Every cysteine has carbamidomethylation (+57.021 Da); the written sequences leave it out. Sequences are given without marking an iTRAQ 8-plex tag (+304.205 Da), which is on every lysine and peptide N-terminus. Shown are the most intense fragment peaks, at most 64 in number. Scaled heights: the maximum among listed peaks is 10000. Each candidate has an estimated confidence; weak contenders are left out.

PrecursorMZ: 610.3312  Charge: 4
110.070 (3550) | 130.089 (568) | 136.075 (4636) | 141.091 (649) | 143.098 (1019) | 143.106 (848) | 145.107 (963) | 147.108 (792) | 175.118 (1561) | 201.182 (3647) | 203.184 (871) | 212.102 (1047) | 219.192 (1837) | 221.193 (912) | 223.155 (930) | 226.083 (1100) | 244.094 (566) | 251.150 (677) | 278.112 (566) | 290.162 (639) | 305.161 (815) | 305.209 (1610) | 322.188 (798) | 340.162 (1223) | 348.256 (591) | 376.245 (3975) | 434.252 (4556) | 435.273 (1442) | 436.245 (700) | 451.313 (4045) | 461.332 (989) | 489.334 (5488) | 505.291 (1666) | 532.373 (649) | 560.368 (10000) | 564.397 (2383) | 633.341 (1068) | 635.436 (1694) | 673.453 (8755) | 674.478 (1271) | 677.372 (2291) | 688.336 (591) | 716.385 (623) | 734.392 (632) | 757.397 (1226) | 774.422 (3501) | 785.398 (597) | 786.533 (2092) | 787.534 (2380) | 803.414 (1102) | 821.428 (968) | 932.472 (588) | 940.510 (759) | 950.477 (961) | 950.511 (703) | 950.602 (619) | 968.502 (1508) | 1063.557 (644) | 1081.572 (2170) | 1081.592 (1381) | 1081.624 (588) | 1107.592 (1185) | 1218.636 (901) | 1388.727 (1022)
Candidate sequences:
1. EAQTSFLHLGYLPNQLFR - 99%
Mods: only the fixed ones | Theoretical neutral mass: 2437.3061 Da | Precursor mass error: -4.3 ppm | Share of listed intensity explained: 37% | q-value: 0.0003 | Source protein: ATP-dependent RNA helicase DDX1 (Ddx1, Q91VR5) | Residues: 721-738 | Taxon: Mus musculus | Precursor neutral mass: 2437.296 Da | Order not shown by the fragments: Y11-L12, N14-Q15
Assignments:
110.07  imm H
136.08  imm Y
175.12  y1
305.16  y2-NH3
305.21  whole tag
322.19  y2
340.16  internal PNQ
434.25  b1
435.27  y3
505.29  b2
633.34  b3
677.37  y5
716.39  b4-H2O
734.39  b4
757.40  y6-NH3
774.42  y6
803.41  b5-H2O
821.43  b5
950.48  b6-H2O
968.50  b6
1063.56  b7-H2O
1081.59  b7
1107.59  y9
1218.64  b8
1388.73  b10

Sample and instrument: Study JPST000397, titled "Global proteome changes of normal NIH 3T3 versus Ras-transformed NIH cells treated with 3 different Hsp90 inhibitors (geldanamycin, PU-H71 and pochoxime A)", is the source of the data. Taxonomy: Mus musculus. Conditions of this sample: material: cultured fibroblast cells; time: 24 h treatment; medium: DMEM with 10% fetal bovine serum; mixed in run: normal NIH-3T3 and Ras-transformed NIH-3T3 cells treated with vehicle (DMSO), geldanamycin, PU-H71 or pochoxime A. Digest: trypsin. The spectra were recorded on TripleTOF 5600.